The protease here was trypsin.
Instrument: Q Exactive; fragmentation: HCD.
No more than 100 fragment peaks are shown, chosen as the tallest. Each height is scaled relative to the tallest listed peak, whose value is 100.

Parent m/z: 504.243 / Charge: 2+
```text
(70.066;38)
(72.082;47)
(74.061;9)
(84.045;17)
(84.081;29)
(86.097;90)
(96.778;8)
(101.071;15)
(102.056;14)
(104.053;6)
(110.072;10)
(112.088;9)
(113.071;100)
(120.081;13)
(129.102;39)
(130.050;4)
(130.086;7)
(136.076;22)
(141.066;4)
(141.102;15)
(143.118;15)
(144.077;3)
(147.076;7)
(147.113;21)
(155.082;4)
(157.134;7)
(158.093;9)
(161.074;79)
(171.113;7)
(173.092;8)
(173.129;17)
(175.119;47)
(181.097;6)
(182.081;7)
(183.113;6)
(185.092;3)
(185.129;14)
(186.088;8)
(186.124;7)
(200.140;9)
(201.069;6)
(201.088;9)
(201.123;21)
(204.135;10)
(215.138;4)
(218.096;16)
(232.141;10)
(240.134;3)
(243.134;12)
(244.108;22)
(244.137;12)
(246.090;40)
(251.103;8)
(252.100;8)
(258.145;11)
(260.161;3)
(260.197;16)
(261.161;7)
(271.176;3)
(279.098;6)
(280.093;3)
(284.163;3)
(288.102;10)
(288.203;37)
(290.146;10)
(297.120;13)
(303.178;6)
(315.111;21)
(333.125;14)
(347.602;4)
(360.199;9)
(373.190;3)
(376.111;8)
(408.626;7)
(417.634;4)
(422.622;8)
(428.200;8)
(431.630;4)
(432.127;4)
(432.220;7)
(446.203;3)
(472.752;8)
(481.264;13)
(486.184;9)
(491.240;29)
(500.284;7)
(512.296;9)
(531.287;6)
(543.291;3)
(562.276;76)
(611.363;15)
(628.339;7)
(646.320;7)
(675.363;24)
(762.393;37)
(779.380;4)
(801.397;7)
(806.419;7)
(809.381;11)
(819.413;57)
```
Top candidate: [+57.0215]-MGSIAMQGR
P(correct): 75%
Close rivals: M[+57.0215]GSIAMQGR (confidence 15%)
Neutral mass: 1006.471 Da
Fragment ions, taking the likeliest candidate: Q-NH3 immonium at 84.045, L/I immonium at 86.097, Q immonium at 101.071, M immonium at 104.053, R-NH3 immonium at 112.088, y1-NH3 at 158.093, a1 at 161.074, y1 at 175.119, a2 at 218.096, y2 at 232.141, int(GSI-H2O) at 240.134, b2 at 246.090, int(GSI) at 258.145, b3-H2O at 315.111, b3 at 333.125, y3 at 360.199, y7-NH3^2 at 373.190, b4-H2O at 428.200, b4 at 446.203, y4 at 491.240, y5 at 562.276, y6 at 675.363, y7 at 762.393, y8-H2O at 801.397, y8 at 819.413